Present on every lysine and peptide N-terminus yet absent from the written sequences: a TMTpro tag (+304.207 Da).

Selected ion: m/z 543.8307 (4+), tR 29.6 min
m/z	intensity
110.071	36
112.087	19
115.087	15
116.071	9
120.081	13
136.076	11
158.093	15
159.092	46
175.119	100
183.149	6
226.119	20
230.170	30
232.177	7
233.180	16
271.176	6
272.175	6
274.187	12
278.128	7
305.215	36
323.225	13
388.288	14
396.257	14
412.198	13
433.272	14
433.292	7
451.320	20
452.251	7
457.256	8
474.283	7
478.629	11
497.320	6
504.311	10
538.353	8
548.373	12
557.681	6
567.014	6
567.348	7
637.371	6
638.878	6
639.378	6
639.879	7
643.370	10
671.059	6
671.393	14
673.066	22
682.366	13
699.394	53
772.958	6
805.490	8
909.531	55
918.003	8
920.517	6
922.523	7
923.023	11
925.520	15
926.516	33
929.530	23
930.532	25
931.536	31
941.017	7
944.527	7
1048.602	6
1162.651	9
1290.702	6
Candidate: QKQNRPIPQWIR (prob. 99%)
Molecular formula: C86[13C]14H164N26[15N]4O23
Calculated monoisotopic mass: 2171.2937 Da
Precursor error: +0.0 ppm
Matched intensity: 43%
Bonds covered: 7 of 11
Residues the ladder does not order: N4-R5, P6-I7, P8-Q9, W10-I11
Peak assignments:
110.071	36	unassigned
112.087	19	imm(R-NH3)
115.087	15	unassigned
116.071	9	unassigned
120.081	13	unassigned
136.076	11	unassigned
158.093	15	y1-NH3
159.092	46	imm(W)
175.119	100	y1
183.149	6	unassigned
226.119	20	unassigned
230.170	30	unassigned
232.177	7	unassigned
233.180	16	unassigned
271.176	6	y2-NH3
272.175	6	unassigned
274.187	12	unassigned
278.128	7	unassigned
305.215	36	tag ion
323.225	13	unassigned
388.288	14	unassigned
396.257	14	unassigned
412.198	13	int. PQW
433.272	14	b1
433.292	7	b2²⁺
451.320	20	unassigned
452.251	7	unassigned
457.256	8	y3-NH3
474.283	7	y3
478.629	11	unassigned
497.320	6	b3²⁺
504.311	10	unassigned
538.353	8	unassigned
548.373	12	unassigned
557.681	6	unassigned
567.014	6	b9³⁺
567.348	7	b9³⁺ 13C
637.371	6	unassigned
638.878	6	unassigned
639.378	6	unassigned
639.879	7	unassigned
643.370	10	unassigned
671.059	6	unassigned
671.393	14	unassigned
673.066	22	unassigned
682.366	13	y5-NH3
699.394	53	y5
772.958	6	unassigned
805.490	8	unassigned
909.531	55	y7
918.003	8	unassigned
920.517	6	unassigned
922.523	7	unassigned
923.023	11	unassigned
925.520	15	unassigned
926.516	33	unassigned
929.530	23	unassigned
930.532	25	unassigned
931.536	31	unassigned
941.017	7	unassigned
944.527	7	unassigned
1048.602	6	y8-NH3
1162.651	9	y9-NH3
1290.702	6	y10-NH3

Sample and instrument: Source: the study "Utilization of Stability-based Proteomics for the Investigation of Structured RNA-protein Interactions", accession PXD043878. Origin (species): Homo sapiens. Recorded for this sample: strain: LNCaP; material: nuclear lysate. The proteins underwent trypsin digestion. Fragmentation: HCD; instrument: Orbitrap Exploris 480.